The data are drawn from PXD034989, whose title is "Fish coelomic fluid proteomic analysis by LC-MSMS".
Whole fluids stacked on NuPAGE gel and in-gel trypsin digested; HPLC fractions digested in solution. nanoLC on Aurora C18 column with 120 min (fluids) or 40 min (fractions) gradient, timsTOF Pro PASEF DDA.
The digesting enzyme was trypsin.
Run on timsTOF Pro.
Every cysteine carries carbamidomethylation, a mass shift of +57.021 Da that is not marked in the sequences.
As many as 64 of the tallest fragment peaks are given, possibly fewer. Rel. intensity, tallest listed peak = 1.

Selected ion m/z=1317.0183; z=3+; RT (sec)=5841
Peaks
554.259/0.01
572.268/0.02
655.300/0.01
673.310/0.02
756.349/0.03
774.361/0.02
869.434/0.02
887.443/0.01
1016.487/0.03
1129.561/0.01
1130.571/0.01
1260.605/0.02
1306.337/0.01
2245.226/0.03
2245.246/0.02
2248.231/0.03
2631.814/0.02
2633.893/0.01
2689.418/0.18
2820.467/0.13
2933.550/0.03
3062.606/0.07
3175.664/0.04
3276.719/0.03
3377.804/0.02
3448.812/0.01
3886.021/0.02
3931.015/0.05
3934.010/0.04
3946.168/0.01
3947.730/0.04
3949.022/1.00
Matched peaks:
2245.23 y20
2689.42 y24
2820.47 y25 +M
2933.55 y26 +I
3062.61 y27 +E
3175.66 y28 +I
3276.72 y29 +T
3377.80 y30 +T
3448.81 y31 +A
572.27 b7
673.31 b8 +T
774.36 b9 +T
887.44 b10 +I
1016.49 b11 +E
1129.56 b12 +I
1260.61 b13 +M
554.26 b7-H2O
655.30 b8-H2O
756.35 b9-H2O
869.43 b10-H2O
3949.02 parent
1130.57 b12+i
ID: GTEAAAATTIEIMPM[Oxidation]SLPGTVM[Oxidation]LNRPFLVLIVEDSTK [high, 90%]
Modifications: oxidation on M15 and oxidation on M22
Monoisotopic mass: 3948.0298 Da
Explained intensity: 88%
Bond coverage: 9 of 36
Observed mass: 3948.033 Da
Order not shown by the fragments: G1-A6, P14-L17, P18-K37